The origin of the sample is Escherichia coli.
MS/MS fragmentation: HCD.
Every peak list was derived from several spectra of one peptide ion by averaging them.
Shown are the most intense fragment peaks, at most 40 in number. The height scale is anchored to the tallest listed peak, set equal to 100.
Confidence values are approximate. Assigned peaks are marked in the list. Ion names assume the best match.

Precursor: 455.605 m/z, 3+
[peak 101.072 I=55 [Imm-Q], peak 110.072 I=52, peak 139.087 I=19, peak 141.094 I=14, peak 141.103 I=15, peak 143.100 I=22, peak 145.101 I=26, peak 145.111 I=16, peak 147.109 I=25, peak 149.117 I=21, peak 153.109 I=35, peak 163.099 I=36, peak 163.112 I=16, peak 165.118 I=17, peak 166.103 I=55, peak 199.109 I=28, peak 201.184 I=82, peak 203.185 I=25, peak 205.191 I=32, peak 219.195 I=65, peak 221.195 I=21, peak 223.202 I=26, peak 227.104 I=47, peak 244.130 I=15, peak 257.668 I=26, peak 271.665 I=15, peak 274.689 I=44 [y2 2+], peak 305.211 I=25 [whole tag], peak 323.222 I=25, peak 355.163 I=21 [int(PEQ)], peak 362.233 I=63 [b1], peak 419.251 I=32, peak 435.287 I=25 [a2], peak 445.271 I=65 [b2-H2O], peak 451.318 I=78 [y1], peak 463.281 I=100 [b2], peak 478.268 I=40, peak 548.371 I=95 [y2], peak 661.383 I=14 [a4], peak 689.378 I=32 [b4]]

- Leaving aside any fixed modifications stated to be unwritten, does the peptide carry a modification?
  Yes. What should be reported: an iTRAQ 8-plex tag on the N-terminus and an iTRAQ 8-plex tag on K7.

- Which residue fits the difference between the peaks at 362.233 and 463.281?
  Gap: 101.048 | Match: threonine (T) | Residue mass: 101.048

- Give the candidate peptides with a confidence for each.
  (+304.21)-GTPEQPK(+304.21), firm

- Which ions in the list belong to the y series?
  y1 and y2.

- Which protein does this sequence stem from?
  Small heat shock protein IbpB (ibpB, P0C058), residues 72 to 78.